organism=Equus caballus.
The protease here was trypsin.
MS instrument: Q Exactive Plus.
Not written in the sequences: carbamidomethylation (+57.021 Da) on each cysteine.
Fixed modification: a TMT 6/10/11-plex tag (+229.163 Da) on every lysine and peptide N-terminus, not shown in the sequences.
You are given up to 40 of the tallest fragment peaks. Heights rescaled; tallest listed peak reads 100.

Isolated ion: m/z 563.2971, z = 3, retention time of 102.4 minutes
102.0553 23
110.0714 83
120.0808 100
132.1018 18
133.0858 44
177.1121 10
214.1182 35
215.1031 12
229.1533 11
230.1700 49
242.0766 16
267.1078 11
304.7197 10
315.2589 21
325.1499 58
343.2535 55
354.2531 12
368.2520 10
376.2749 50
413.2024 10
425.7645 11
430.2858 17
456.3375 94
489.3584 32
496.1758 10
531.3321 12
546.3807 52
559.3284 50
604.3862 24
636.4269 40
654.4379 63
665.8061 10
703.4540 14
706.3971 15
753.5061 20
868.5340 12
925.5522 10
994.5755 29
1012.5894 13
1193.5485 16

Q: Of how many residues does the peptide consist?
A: Length: 12 residues.

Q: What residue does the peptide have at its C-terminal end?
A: Leucine or isoleucine, symbol L/I.

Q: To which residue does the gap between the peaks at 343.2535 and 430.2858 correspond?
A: Between the peaks lies a gap of 87.0323, matching serine (S), for which the residue mass is 87.0320.

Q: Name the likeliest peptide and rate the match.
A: ISEFENDEHIIL
Chance of being right: 0.99
Lower-ranked matches: none found

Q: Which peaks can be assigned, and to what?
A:
m/z 120.0808: immonium F
m/z 110.0714: immonium H
m/z 343.2535: b1+
m/z 559.3284: b3+
m/z 230.1700: tag ion
m/z 102.0553: immonium E
m/z 315.2589: a1+
m/z 132.1018: y1+
m/z 430.2858: b2+
m/z 1193.5485: b8+
m/z 706.3971: b4+
m/z 531.3321: a3+
m/z 665.8061: b9++
m/z 496.1758: NDEH internal

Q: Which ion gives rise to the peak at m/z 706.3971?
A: The peak at m/z 706.3971 is b4+: the first 4 residues (ISEF), charge 1+.

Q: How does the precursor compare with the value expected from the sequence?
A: Theory gives m/z 563.2962; the error is then +1.6 ppm.

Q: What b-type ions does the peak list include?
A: b1, b2, b3, b4, b8 and b9.